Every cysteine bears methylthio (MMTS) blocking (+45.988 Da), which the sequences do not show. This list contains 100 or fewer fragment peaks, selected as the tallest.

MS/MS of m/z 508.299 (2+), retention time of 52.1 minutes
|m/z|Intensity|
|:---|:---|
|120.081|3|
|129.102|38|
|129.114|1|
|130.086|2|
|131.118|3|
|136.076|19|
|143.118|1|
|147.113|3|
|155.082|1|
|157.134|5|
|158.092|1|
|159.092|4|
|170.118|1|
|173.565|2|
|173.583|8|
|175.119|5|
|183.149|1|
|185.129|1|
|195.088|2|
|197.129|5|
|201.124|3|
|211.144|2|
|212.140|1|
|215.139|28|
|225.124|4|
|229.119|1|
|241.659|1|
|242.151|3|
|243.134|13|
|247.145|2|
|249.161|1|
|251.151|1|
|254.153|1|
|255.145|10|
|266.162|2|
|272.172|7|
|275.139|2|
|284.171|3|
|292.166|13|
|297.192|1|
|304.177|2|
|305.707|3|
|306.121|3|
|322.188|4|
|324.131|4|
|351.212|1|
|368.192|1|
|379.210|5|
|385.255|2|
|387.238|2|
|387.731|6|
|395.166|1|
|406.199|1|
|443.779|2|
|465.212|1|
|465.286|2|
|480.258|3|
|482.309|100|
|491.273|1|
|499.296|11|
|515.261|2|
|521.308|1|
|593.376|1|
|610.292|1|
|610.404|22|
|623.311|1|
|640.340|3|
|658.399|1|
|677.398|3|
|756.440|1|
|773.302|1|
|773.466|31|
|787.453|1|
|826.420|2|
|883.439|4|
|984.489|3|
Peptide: ELYKPLPR (high)
PTMs: none | Elemental formula: C48H78N12O12 | Calculated mass: 1014.5862 Da | Matched intensity: 65% | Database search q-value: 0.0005 | Cleavage: one end was not made by the enzyme
Peak annotations:
129.114 → imm R
136.076 → imm Y
158.092 → y1-NH3
175.119 → y1
183.149 → int(PL-CO)
211.144 → int(PL)
215.139 → a2
225.124 → b2-H2O
241.659 → y4 2+
243.134 → b2
255.145 → y2-NH3
272.172 → y2
292.166 → int(YK)
297.192 → y5-NH3 2+
305.707 → y5 2+
385.255 → y3
387.238 → y6 2+
406.199 → b3
443.779 → y7 2+
465.286 → y4-NH3
482.309 → y4
499.296 → parent-H2O 2+
593.376 → y5-NH3
610.404 → y5
756.440 → y6-NH3
773.466 → y6

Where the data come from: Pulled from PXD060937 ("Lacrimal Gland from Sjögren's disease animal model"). Species sampled: Mus musculus. The sample: material: lacrimal gland; strain: BALB/c; health: healthy control; time: 38 weeks of age; extract: urea lysate, S-Trap tryptic digest. The peptides result from digestion with trypsin. These are HCD spectra acquired on Orbitrap Fusion ETD.